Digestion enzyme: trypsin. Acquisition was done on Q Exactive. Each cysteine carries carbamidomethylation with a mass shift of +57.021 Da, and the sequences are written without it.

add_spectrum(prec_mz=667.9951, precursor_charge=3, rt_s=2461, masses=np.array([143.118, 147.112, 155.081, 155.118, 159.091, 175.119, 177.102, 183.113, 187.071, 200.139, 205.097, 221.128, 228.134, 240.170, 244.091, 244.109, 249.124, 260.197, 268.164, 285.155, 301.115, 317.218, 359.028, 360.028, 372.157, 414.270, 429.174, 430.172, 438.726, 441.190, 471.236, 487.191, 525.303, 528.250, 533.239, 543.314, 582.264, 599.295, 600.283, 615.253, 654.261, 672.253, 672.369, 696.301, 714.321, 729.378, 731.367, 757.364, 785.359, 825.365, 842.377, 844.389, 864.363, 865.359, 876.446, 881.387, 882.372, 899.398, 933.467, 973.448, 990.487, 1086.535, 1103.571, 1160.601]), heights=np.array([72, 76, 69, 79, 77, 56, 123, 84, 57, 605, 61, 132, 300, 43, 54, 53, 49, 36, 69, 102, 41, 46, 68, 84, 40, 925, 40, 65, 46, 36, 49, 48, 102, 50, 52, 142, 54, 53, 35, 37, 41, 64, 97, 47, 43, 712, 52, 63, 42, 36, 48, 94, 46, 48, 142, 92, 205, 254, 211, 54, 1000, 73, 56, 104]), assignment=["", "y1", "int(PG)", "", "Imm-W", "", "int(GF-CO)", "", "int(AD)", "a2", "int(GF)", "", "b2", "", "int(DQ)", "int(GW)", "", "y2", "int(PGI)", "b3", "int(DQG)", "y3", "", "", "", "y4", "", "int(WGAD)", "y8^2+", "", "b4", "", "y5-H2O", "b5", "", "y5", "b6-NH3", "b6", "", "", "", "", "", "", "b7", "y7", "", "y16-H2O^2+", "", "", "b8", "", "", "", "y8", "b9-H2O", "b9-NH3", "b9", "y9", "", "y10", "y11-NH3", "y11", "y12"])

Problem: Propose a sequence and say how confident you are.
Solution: NIGWGADQGIGGFGEEPGIK
Confidence in the match: 99%

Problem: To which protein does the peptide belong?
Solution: Immediate early response 3-interacting protein 1 (A0A8C0Q7C7), residues 135 to 154 (not unique: other genes encoding it, 1).